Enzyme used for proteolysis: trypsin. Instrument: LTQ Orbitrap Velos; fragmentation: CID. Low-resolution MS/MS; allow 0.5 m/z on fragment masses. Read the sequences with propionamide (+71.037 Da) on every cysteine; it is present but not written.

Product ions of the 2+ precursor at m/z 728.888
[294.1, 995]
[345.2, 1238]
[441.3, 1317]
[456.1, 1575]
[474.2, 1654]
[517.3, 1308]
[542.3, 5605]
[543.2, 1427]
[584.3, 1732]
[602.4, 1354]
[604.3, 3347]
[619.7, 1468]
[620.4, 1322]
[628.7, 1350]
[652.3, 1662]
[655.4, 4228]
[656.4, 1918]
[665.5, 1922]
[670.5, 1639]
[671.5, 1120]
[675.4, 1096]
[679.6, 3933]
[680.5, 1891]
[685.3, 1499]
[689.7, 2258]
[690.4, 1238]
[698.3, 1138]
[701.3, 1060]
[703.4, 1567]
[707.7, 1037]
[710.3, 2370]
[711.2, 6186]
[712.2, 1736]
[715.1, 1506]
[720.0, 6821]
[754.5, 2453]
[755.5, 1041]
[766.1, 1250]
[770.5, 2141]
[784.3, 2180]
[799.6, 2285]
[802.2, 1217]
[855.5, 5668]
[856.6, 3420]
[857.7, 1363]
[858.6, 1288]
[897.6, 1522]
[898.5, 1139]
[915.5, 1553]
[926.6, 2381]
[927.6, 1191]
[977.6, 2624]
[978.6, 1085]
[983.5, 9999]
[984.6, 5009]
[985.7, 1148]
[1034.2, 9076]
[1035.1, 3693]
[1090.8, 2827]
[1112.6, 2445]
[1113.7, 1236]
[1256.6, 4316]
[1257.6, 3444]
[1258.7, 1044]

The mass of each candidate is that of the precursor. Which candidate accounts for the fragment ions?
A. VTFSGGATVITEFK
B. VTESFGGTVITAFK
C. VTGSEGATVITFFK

Answer: C
Number of matched b and y ions: 6 for A, 4 for B and 18 for C.

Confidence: 0.99
Assignments:
  294.1 y2
  441.3 y3
  542.3 y4
  655.4 y5
  754.5 y6
  855.5 y7
  926.6 y8
  983.5 y9
  1112.6 y10
  1256.6 y12
  679.6 y13^2+
  345.2 b4
  474.2 b5
  602.4 b7
  703.4 b8
  802.2 b9
  915.5 b10
  456.1 b5-H2O
  584.3 b7-H2O
  685.3 b8-H2O
  784.3 b9-H2O
  720.0 parent-H2O^2+
  543.2 y4 isotope
  656.4 y5 isotope
  755.5 y6 isotope
  856.6 y7 isotope
  927.6 y8 isotope
  984.6 y9 isotope
  1113.7 y10 isotope
  1257.6 y12 isotope